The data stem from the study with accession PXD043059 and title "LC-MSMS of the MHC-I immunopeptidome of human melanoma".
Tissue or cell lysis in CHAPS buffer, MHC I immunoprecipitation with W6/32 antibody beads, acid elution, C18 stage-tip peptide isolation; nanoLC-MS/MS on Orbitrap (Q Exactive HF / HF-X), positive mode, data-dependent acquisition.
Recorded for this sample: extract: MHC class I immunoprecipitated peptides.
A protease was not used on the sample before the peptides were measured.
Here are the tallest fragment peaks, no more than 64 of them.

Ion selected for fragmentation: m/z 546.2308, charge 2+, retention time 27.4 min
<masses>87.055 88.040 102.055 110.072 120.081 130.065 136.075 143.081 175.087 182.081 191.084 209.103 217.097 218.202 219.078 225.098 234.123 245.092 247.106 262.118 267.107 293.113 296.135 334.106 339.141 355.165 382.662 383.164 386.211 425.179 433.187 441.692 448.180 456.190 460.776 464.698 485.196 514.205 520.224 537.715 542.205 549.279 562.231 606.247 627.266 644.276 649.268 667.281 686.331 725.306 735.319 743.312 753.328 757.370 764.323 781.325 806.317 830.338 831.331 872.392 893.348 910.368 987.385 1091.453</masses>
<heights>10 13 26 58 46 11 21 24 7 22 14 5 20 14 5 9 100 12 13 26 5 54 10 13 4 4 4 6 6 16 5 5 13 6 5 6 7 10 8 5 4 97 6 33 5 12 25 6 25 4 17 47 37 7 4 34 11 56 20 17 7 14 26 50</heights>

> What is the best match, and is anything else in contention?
{"NFSHGTHEY": "99%"}

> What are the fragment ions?
m/z 87.055: a1+
m/z 102.055: immonium E
m/z 110.072: immonium H
m/z 120.081: immonium F
m/z 136.075: immonium Y
m/z 182.081: y1+
m/z 225.098: int. SH
m/z 234.123: a2+
m/z 245.092: b2-NH3+
m/z 262.118: b2+
m/z 267.107: int. HE
m/z 293.113: y2-H2O+
m/z 296.135: int. HGT
m/z 382.662: b7-NH3++
m/z 383.164: int. SHGT
m/z 425.179: int. GTHE
m/z 448.180: y3+
m/z 537.715: prec-NH3++
m/z 606.247: y5+
m/z 644.276: b6+
m/z 725.306: y6-H2O+
m/z 743.312: y6+
m/z 764.323: b7-NH3+
m/z 781.325: b7+
m/z 830.338: y7+
m/z 893.348: b8-NH3+
m/z 910.368: b8+
m/z 1091.453: prec+
Apparently also in the isolation window: SMDAHPNRY/2 at m/z 545.74, with b2+ 219.078, b3+ 334.106, y4+ 549.279, y5+ 686.331, y6+ 757.370, y7+ 872.392